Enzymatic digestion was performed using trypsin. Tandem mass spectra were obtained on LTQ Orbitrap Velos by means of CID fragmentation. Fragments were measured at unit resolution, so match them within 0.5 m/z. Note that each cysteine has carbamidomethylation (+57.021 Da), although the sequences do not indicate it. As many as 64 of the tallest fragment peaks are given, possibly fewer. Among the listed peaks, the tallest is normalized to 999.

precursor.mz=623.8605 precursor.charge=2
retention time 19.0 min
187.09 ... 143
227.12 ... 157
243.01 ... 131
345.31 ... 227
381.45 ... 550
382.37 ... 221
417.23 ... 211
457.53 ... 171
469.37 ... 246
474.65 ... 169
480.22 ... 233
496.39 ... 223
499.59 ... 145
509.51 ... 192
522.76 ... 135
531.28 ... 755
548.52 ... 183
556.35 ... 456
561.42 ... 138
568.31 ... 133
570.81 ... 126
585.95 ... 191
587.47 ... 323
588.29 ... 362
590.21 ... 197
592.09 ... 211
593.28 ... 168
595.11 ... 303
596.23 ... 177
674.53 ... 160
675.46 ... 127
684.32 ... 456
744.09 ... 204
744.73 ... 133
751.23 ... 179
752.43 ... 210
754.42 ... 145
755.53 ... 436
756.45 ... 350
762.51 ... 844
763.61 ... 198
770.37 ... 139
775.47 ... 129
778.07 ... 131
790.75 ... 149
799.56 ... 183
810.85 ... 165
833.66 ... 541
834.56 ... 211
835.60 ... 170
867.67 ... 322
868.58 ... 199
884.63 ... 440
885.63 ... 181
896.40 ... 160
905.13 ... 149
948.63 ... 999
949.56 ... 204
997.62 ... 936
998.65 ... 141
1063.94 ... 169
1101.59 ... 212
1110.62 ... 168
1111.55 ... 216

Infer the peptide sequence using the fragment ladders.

The precursor has m/z 623.8605 and charge 2+, which gives a neutral mass of 1245.706 Da.

y ions read from the C-terminal end; the starting point is water plus a proton (19.018):
y? 469.37: +450.35 = residues not identified by this step
y? 556.35: +86.98 = S
y? 684.32: +127.97 = K/Q
y? 755.53: +71.21 = A
y? 884.63: +129.10 = E
y? 997.62: +112.99 = L/I
y? 1110.62: +113.00 = L/I
Difference between MH+ and the last y ion: 136.09 = residues not identified by this step

Combined: (136.09 Da)LLEA(K/Q)S(450.35 Da). These steps give only the mass of each gap. Leu and Ile weigh the same, so both are written L.

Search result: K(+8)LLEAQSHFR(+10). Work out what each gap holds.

Gap 136.09 -> K(+8) (136.109)
Gap 450.35 -> HFR(+10) (450.237)
Calculated mass 1245.695 Da; observed 1245.706 Da.

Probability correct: 99%
Fragment annotation:
345.31  b3-18
469.37  y3
499.59  y8^2+
556.35  y4
674.53  b6-17
684.32  y5
755.53  y6
884.63  y7
885.63  y7 M+1
997.62  y8
998.65  y8 M+1
1110.62  y9